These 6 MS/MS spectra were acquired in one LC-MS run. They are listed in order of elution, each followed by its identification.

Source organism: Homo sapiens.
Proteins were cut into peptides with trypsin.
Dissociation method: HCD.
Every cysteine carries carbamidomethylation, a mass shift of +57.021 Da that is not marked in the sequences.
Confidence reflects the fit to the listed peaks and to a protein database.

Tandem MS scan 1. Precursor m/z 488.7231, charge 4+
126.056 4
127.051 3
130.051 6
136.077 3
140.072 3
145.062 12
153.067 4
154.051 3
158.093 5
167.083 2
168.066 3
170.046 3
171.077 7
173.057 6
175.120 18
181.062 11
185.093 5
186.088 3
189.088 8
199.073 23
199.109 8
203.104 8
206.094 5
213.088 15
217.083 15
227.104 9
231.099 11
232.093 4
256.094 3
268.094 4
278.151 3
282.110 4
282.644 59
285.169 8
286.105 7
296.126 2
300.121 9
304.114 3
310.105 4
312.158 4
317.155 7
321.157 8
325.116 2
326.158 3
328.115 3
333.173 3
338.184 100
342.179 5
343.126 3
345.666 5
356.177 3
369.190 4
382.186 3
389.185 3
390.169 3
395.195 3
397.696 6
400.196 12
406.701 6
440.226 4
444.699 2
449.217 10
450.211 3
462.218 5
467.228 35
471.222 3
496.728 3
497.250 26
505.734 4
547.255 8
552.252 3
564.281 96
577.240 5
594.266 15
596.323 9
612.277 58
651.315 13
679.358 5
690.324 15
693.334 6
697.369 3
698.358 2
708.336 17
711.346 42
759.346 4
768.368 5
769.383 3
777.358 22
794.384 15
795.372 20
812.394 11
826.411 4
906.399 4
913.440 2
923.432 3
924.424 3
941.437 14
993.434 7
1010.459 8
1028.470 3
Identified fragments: y1 175.120, y2 338.184, y3 467.228, y4 564.281, y4^2+ 282.644, y5 651.315, y5^2+ 326.158, y6 708.336, y7 795.372, b2 173.057, b4 400.196, b5 497.250, b6 612.277, b7 711.346, b7^2+ 356.177, b8 812.394, b8^2+ 406.701, b9 941.437, b9^2+ 471.222, b10 1028.470, y1-17 158.093, y2-17 321.157, y3-18 449.217, y4-17 547.255, y5-18^2+ 317.155, y6-18 690.324, y6-18^2+ 345.666, y7-18 777.358, y7-18^2+ 389.185, y8-18 906.399, y9-18 993.434, b4-18 382.186, b6-18 594.266, b7-18 693.334, b8-18 794.384, b8-18^2+ 397.696, b9-18 923.432, b9-18^2+ 462.218, b10-18 1010.459, b10-18^2+ 505.734, a2 145.062, a9 913.440, internal SP-18 167.083, internal SP 185.093, internal ES-28 189.088, internal ES-18 199.073, internal PE-28 199.109, internal TE-28 203.104, internal PD 213.088, internal ES 217.083, internal PE 227.104, internal TE 231.099, internal SGS 232.093, internal GAR 285.169, internal SES-18 286.105, internal SES 304.114, internal PDV 312.158, internal RPD 369.190, internal PEY 390.169, internal ARPD 440.226, Imm-Y 136.077
Possible peptides:
1. DGARPDVTESESGSPEYR | high
Calculated mass: 1950.8555 Da
Precursor mass error: +4.0 ppm
Bonds covered: 15 of 17
Measured neutral mass: 1950.863 Da
Residues the ladder does not order: D1-G2, A3-R4

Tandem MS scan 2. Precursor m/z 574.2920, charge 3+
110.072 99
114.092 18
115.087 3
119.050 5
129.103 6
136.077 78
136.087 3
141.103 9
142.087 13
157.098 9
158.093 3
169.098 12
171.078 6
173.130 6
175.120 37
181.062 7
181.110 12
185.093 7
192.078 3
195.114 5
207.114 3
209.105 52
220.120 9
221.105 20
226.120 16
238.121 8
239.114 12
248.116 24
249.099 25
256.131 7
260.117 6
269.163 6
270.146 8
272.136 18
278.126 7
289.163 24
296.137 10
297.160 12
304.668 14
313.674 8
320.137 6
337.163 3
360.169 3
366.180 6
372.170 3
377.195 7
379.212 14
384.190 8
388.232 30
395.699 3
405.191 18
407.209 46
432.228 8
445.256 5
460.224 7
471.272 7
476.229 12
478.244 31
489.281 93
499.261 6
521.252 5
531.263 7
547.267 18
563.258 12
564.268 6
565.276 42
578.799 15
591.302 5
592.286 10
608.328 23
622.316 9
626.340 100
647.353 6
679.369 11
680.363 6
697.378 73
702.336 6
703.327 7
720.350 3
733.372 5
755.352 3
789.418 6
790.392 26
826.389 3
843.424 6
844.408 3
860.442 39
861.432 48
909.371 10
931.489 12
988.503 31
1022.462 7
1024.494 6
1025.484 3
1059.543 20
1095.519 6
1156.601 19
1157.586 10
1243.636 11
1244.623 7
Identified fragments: y1 175.120, y2 289.163, y3 388.232, y4 489.281, y5 626.340, y5^2+ 313.674, y6 697.378, y7 860.442, y8 931.489, y9 988.503, y10 1059.543, y11 1156.601, y11^2+ 578.799, y12 1243.636, y12^2+ 622.316, b1 142.087, b2 270.146, b3 407.209, b4 478.244, b5 565.276, b7 733.372, b8 790.392, b8^2+ 395.699, b9 861.432, b10 1024.494, b11 1095.519, y1-17 158.093, y2-17 272.136, y4-18 471.272, y5-18 608.328, y5-18^2+ 304.668, y6-18 679.369, b5-18 547.267, b9-18 843.424, b9-17 844.408, a1 114.092, a3 379.212, internal PA-28 141.103, internal SP-28 157.098, internal PA 169.098, internal HA-28 181.110, internal SP 185.093, internal HA 209.105, internal HT-18 221.105, internal PAG 226.120, internal ASP-18 238.121, internal HT 239.114, internal ASP 256.131, internal HAS-18 278.126, internal HAS 296.137, internal PAGA 297.160, internal QHA 337.163, internal YAH 372.170, internal PAGAY 460.224, internal PAGAYA 531.263, Imm-H 110.072, Imm-Y 136.077
Possible peptides:
1. [Acetyl]-VQHASPAGAYAHTVNR | high
Calculated mass: 1719.8441 Da
Precursor mass error: +5.8 ppm
Bonds covered: 15 of 15
Measured neutral mass: 1719.854 Da
Residues the ladder does not order: none

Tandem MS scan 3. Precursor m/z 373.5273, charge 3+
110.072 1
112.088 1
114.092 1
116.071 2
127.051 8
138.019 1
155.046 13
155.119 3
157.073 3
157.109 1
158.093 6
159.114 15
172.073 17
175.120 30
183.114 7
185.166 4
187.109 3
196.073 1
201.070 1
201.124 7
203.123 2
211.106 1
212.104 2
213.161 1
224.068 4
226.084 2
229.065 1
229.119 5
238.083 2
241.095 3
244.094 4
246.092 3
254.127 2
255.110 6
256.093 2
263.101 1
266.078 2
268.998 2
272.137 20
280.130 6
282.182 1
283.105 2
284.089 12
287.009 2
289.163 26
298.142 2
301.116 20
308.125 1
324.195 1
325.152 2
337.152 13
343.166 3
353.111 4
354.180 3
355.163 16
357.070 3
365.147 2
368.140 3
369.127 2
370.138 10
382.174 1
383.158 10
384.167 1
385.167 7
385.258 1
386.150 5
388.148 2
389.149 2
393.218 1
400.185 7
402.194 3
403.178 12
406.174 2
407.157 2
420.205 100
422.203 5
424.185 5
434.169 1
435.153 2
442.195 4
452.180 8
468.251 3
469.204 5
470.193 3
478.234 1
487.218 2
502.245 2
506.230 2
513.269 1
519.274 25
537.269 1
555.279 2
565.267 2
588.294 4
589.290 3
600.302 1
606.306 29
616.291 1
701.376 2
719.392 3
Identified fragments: y1 175.120, y2 289.163, y3 420.205, y4 519.274, y5 606.306, y6 719.392, b2 172.073, b3 301.116, b4 400.185, b5 513.269, b6 600.302, y1-18 157.109, y1-17 158.093, y2-17 272.137, y3-18 402.194, y3-17 403.178, y4-17 502.245, y5-18 588.294, y6-18 701.376, b2-17 155.046, b3-18 283.105, b3-17 284.089, b4-18 382.174, b4-17 383.158, internal SV-28 159.114, internal IS-18 183.114, internal VI-28 185.166, internal SV 187.109, internal IS 201.124, internal VI 213.161, internal NE-18 226.084, internal EV 229.119, internal NE 244.094, internal MN 246.092, Imm-R-17 112.088
Possible peptides:
1. GNEVISVMNR | high
Calculated mass: 1117.5550 Da
Precursor mass error: +4.5 ppm
Bonds covered: 8 of 9
Measured neutral mass: 1117.560 Da
Residues the ladder does not order: G1-N2

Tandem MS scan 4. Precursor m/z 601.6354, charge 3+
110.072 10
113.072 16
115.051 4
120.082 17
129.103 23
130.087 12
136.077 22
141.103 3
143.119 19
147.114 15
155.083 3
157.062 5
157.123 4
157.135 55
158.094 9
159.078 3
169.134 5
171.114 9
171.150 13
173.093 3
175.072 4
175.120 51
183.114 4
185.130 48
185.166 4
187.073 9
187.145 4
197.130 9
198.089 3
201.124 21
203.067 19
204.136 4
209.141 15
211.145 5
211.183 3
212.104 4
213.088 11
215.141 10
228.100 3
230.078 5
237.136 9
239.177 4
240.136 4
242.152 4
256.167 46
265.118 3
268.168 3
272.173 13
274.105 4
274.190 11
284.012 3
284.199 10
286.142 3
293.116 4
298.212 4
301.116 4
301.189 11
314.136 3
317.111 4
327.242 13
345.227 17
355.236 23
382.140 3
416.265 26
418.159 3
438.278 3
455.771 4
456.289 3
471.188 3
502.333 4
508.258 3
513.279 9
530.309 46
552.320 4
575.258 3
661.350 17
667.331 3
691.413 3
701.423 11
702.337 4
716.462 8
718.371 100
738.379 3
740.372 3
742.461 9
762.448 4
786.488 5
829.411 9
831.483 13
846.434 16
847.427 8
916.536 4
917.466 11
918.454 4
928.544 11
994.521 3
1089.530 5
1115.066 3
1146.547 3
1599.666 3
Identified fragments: y1 175.120, y2 274.190, y3 345.227, y4 416.265, y5 530.309, y6 661.350, y7 718.371, y8 846.434, y9 917.466, y12 1146.547, b2 185.130, b3 256.167, b4 355.236, y1-17 158.094, y5-17 513.279, y8-17 829.411, a2 157.135, a4 327.242, internal GG 115.051, internal AV-28 143.119, internal DA-28 159.078, internal AV 171.114, internal DA 187.073, internal LT-28 187.145, internal LT-18 197.130, internal LT 215.141, internal GGD 230.078, internal AAV 242.152, internal IAV 284.199, internal GGDA 301.116, internal SGGD 317.111
Possible peptides:
1. AIAVLTSGGDAQGMNAAVR isolated at M+1 | fairly high
Calculated mass: 1800.9152 Da
Bonds covered: 13 of 18
Measured neutral mass: 1801.884 Da (M+1 peak)
Residues the ladder does not order: A1-I2, L5-S7, G8-D10

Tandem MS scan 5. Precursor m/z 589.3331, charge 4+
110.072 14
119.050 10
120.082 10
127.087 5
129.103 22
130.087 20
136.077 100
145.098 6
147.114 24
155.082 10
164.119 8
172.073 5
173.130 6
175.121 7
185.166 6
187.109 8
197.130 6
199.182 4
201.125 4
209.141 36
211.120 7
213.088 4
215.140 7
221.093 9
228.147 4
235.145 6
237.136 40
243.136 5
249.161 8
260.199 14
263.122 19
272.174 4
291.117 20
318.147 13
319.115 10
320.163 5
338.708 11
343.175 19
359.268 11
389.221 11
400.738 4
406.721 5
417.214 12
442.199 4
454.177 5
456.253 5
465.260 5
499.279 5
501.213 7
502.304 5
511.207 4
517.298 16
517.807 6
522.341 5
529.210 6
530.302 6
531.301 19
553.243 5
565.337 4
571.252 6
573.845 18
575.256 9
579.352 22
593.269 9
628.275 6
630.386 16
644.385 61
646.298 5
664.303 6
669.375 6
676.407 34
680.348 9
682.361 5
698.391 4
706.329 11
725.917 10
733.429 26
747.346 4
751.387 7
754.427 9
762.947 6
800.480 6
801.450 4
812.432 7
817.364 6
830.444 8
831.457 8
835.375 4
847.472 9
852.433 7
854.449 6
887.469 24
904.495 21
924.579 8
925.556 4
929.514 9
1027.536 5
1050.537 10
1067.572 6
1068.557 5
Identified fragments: y1 147.114, y2 260.199, y3 359.268, y5 579.352, y6 676.407, y6^2+ 338.708, y7 733.429, y8 847.472, y9 904.495, b2 228.147, b3 343.175, b4 499.279, b9^2+ 531.301, b11^2+ 644.385, b12^2+ 725.917, b13^2+ 754.427, y1-18 129.103, y1-17 130.087, y8-17 830.444, y9-17 887.469, y10-17 1050.537, b2-17 211.120, internal GP-28 127.087, internal GP 155.082, internal GN 172.073, internal TV-28 173.130, internal TV 201.125, internal YG 221.093, internal PGY 318.147, internal GYV 320.163, internal PGYV 417.214, internal PGYVL 530.302, Imm-Y 136.077
Possible peptides:
1. ARDRKAYTVLLYGNGPGYVLK | high
Calculated mass: 2353.2906 Da
Precursor mass error: +5.4 ppm
Bonds covered: 13 of 20
Measured neutral mass: 2353.303 Da
Residues the ladder does not order: A1-R2, K5-V9, G17-Y18

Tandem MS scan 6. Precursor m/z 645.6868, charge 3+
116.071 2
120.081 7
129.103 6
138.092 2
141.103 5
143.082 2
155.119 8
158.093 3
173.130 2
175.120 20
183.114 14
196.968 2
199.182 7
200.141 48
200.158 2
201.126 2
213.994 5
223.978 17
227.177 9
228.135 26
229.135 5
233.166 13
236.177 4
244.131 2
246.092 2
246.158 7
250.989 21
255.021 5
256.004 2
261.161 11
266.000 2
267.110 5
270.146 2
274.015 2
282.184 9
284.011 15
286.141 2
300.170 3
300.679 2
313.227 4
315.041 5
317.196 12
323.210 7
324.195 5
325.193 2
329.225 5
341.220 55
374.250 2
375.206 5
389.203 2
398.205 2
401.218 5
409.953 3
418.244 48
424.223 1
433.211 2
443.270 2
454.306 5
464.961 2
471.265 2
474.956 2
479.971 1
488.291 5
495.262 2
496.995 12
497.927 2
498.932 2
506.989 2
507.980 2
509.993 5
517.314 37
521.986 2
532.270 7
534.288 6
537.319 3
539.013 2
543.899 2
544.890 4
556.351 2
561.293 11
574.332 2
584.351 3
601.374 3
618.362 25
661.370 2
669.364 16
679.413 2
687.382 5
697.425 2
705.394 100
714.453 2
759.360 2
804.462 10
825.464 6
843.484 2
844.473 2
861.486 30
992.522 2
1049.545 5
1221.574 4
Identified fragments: y1 175.120, y2 246.158, y3 317.196, y4 418.244, y5 517.314, y6 618.362, y7 705.394, y8 804.462, y9 861.486, y10 992.522, y11 1049.545, b2 228.135, b3 341.220, b4 454.306, b5 601.374, b6 714.453, y1-17 158.093, y3-17 300.170, y4-17 401.218, y6-18^2+ 300.679, y7-18 687.382, y9-18 843.484, b3-18 323.210, b3-17 324.195, b5-17 584.351, b6-17 697.425, a2 200.141, a3 313.227, internal AA 143.082, internal TV-28 173.130, internal TV-18 183.114, internal LI-28 199.182, internal TV 201.126, internal LI 227.177, internal IF-28 233.166, internal GVS 244.131, internal GMG 246.092, internal IF 261.161, internal LGD 286.141, internal STVT 389.203, internal FLGD 433.211, Imm-F 120.081
Possible peptides:
1. NLIIFLGDGMGVSTVTAAR | high
Calculated mass: 1934.0295 Da
Precursor mass error: +4.7 ppm
Bonds covered: 16 of 18
Measured neutral mass: 1934.039 Da
Residues the ladder does not order: N1-L2, G7-D8